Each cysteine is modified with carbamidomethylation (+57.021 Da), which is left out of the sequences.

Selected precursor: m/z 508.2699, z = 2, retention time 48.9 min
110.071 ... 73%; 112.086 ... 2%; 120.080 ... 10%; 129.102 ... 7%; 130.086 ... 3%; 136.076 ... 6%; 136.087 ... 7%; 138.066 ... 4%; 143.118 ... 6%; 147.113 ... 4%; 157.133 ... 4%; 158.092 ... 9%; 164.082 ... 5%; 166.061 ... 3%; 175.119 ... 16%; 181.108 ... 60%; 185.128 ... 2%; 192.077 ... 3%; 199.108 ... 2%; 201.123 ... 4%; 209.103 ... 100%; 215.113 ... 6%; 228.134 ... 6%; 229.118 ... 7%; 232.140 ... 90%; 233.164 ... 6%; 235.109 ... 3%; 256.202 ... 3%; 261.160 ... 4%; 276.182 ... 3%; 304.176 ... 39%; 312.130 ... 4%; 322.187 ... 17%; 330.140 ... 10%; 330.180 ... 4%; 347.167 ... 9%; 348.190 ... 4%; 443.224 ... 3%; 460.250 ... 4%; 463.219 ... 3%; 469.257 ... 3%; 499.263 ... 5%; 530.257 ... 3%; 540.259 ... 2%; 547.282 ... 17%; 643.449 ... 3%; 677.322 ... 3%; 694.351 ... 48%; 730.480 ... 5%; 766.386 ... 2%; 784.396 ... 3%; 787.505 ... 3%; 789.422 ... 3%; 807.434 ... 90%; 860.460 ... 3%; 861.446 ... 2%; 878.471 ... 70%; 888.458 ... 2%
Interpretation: HALFSLN[+0.9840]GR
Confidence: 0.99
Other contenders: none
Mods: deamidation on N7
Monoisotopic mass: 1014.5247 Da
Protein: 1-phosphatidylinositol 4,5-bisphosphate phosphodiesterase gamma-2 (PLCG2, P16885)
Protein's organism: Homo sapiens
Residues the ladder does not order: none
Fragment matches:
110.071 ... 73% <H immonium>; 112.086 ... 2% <R-NH3 immonium>; 120.080 ... 10% <F immonium>; 129.102 ... 7% <?>; 130.086 ... 3% <?>; 136.076 ... 6% <?>; 136.087 ... 7% <?>; 138.066 ... 4% <?>; 143.118 ... 6% <?>; 147.113 ... 4% <?>; 157.133 ... 4% <int. AL-CO>; 158.092 ... 9% <y1-NH3>; 164.082 ... 5% <?>; 166.061 ... 3% <?>; 175.119 ... 16% <y1>; 181.108 ... 60% <a2>; 185.128 ... 2% <int. AL>; 192.077 ... 3% <?>; 199.108 ... 2% <?>; 201.123 ... 4% <int. SL>; 209.103 ... 100% <b2>; 215.113 ... 6% <y2-NH3>; 228.134 ... 6% <?>; 229.118 ... 7% <int. LN[+0.9840]>; 232.140 ... 90% <y2>; 233.164 ... 6% <int. LF-CO>; 235.109 ... 3% <int. FS>; 256.202 ... 3% <?>; 261.160 ... 4% <int. LF>; 276.182 ... 3% <?>; 304.176 ... 39% <b3-H2O>; 312.130 ... 4% <?>; 322.187 ... 17% <b3>; 330.140 ... 10% <y3-NH3>; 330.180 ... 4% <int. LFS-H2O>; 347.167 ... 9% <y3>; 348.190 ... 4% <int. LFS>; 443.224 ... 3% <y4-NH3>; 460.250 ... 4% <y4>; 463.219 ... 3% <int. FSLN[+0.9840]>; 469.257 ... 3% <b4>; 499.263 ... 5% <precursor-H2O²⁺>; 530.257 ... 3% <y5-NH3>; 540.259 ... 2% <?>; 547.282 ... 17% <y5>; 643.449 ... 3% <?>; 677.322 ... 3% <y6-NH3>; 694.351 ... 48% <y6>; 730.480 ... 5% <?>; 766.386 ... 2% <b7-H2O>; 784.396 ... 3% <b7>; 787.505 ... 3% <?>; 789.422 ... 3% <y7-H2O>; 807.434 ... 90% <y7>; 860.460 ... 3% <y8-H2O>; 861.446 ... 2% <y8-NH3>; 878.471 ... 70% <y8>; 888.458 ... 2% <?>

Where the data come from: The sample was prepared from Homo sapiens. Sample conditions: clinical group: histologically normal; time: adult; material: B cells; extract: basic reversed-phase peptide fractionation; method: basic reversed-phase fractionation, LTQ Orbitrap Elite; fraction: 18. Fragmentation mode: HCD.